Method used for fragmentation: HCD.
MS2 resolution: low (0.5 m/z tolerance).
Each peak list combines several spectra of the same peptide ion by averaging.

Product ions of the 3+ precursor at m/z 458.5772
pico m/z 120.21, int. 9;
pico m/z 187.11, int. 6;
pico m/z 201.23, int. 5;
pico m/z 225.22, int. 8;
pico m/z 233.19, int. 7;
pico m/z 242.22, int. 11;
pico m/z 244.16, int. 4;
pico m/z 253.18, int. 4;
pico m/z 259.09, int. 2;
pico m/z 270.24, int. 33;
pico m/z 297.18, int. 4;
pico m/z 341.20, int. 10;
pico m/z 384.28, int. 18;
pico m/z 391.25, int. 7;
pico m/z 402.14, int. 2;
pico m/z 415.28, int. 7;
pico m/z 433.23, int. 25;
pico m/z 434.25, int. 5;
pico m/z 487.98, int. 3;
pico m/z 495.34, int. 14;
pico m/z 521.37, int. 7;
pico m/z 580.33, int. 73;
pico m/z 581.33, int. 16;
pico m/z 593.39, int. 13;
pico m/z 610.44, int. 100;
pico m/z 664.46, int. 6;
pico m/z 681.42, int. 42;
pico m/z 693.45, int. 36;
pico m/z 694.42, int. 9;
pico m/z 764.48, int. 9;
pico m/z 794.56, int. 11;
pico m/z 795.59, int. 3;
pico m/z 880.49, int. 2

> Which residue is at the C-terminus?
Arginine (R).

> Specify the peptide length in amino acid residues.
Peptide length = 11 residues.

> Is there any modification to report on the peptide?
Modifications to report: none.

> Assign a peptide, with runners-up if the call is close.
RLPQDALFEER
Posterior probability: 99%

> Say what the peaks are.
433.23 is y3, 580.33 is y4, 693.45 is y5, 764.48 is y6, 270.24 is b2, 495.34 is b4, 610.44 is b5, 681.42 is b6, 341.20 is b6(2+), 794.56 is b7, 415.28 is y3-H2O, 253.18 is b2-NH3, 593.39 is b5-NH3, 664.46 is b6-NH3, 242.22 is a2, 120.21 is F immonium, 434.25 is y3 M+1, 581.33 is y4 M+1, 694.42 is y5 M+1, 795.59 is b7 M+1